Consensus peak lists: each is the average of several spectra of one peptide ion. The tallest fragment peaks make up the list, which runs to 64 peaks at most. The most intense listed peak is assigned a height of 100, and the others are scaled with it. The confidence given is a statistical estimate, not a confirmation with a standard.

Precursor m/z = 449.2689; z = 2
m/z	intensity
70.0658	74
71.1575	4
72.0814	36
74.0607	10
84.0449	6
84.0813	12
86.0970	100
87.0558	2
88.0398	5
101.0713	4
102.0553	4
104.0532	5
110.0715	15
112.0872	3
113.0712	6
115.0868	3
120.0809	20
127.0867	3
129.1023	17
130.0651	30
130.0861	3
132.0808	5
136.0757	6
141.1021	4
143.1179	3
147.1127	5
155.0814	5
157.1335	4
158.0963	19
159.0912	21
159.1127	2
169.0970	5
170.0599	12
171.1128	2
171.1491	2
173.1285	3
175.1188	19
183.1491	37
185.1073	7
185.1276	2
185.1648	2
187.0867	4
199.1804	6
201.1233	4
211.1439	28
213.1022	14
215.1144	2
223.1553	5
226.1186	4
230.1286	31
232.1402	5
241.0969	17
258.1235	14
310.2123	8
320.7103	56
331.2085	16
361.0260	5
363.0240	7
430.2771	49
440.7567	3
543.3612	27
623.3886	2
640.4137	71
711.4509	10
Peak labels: 175.1188 y1, 232.1402 y2, 331.2085 y3, 430.2771 y4, 543.3612 y5, 640.4137 y6, 320.7103 y6²⁺, 711.4509 y7, 258.1235 b2, 215.1144 y2-NH3, 623.3886 y6-NH3, 230.1286 a2, 440.7567 precursor-NH3²⁺, 141.1021 AP-CO internal, 169.0970 AP internal, 183.1491 PL-CO internal, 211.1439 PL internal, 310.2123 PLV internal, 70.0658 immonium P, 72.0814 immonium V, 86.0970 immonium L/I, 112.0872 immonium R-NH3, 159.0912 immonium W
Call: WAPLVVGR
Reliability: 0.99
Mods: none | Elemental formula: C43H68N12O9 | Residues whose order the peaks leave open: none

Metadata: Material from Escherichia coli was analysed. The fragments were produced by HCD.